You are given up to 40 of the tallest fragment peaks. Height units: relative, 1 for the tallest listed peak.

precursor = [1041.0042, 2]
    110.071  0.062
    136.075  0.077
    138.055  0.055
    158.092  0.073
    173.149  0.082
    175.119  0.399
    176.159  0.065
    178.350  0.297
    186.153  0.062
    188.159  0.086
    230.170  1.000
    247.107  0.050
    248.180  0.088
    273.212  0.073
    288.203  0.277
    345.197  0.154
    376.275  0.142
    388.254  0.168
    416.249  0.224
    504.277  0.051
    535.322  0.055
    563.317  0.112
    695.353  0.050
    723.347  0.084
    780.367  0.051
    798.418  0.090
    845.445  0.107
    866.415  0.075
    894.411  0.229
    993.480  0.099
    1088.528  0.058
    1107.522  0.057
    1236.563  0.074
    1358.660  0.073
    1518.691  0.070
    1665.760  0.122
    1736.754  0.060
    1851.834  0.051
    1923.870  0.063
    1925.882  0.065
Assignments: 175.12 = y1, 504.28 = y4, 845.45 = y7, 1088.53 = y9, 1358.66 = y12, 1518.69 = y13, 1665.76 = y14, 416.25 = b1, 563.32 = b2, 723.35 = b3, 780.37 = b4, 894.41 = b5, 993.48 = b6, 1107.52 = b7, 1236.56 = b8, 158.09 = y1-NH3, 388.25 = a1, 535.32 = a2, 695.35 = a3, 866.42 = a5, 230.17 = cleaved tag
Call: [TMT6plex]-WFC[Carbamidomethyl]GNVNEQNVLSER 99%
Mods: a TMT 6/10/11-plex tag on the N-terminus and carbamidomethylation on C3 | Chemical formula: C87[13C]4H138N25[15N]O28S | Matched intensity: 63% | Bond coverage: 10 of 14 | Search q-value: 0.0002 | Protein's organism: Homo sapiens | Measured neutral mass: 2079.994 Da | Residues whose order the peaks leave open: Q9-V11, L12-E14

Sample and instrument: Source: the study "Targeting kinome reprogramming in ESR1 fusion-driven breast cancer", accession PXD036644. Organisms in this study: Homo sapiens and Mus musculus. Sample details: material: patient-derived xenograft tumor; clinical group: ER-positive breast cancer; fraction: 05. Cleaved with trypsin. Instrument = LTQ Orbitrap; fragmentation = HCD.